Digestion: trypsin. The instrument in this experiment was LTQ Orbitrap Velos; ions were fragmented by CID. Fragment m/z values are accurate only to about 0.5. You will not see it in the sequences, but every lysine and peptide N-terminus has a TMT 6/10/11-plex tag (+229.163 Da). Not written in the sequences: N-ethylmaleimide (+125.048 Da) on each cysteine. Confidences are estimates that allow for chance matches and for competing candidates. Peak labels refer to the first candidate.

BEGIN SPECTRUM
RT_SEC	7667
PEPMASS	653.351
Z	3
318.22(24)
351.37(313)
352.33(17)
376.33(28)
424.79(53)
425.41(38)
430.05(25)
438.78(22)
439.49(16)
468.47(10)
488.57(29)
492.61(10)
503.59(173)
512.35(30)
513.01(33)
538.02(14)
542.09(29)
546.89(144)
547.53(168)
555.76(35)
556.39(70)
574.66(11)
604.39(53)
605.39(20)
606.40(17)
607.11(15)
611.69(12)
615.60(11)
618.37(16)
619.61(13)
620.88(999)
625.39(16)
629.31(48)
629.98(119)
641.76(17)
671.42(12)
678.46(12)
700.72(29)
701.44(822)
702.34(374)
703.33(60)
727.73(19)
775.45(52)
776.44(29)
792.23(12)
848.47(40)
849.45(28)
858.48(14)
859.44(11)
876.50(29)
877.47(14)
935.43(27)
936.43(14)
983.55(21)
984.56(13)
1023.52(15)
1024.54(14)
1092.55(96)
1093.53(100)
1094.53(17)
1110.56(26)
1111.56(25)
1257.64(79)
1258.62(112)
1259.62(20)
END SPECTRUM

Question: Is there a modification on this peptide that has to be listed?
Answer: No reportable modification.

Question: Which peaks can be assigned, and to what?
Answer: 376.33 [y1 +K] | 604.39 [y2 +C] | 701.44 [y3 +P] | 351.37 [y3(2+)] | 848.47 [y4 +F] | 424.79 [y4(2+)] | 935.43 [y5 +S] | 542.09 [y6(2+) +F] | 775.45 [b5] | 876.50 [b6 +T] | 438.78 [b6(2+)] | 1023.52 [b7 +F] | 512.35 [b7(2+)] | 1110.56 [b8 +S] | 555.76 [b8(2+)] | 1257.64 [b9 +F] | 629.31 [b9(2+)] | 503.59 [b7-H2O(2+)] | 1092.55 [b8-H2O] | 546.89 [b8-H2O(2+)] | 605.39 [y2+i] | 702.34 [y3+i] | 776.44 [b5+i] | 877.47 [b6+i] | 936.43 [y5+i]

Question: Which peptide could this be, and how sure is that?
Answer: MPLGFTFSFPCK
Confidence in the match: near certain

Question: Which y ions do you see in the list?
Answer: y1, y2, y3, y4, y5 and y6.

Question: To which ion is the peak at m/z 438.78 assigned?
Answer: mz=438.78; ion=b6(2+); description=the first 6 residues (MPLGFT), charge 2+

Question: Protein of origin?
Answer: Hexokinase-1 (Hk1, P17710), residues 652 to 663.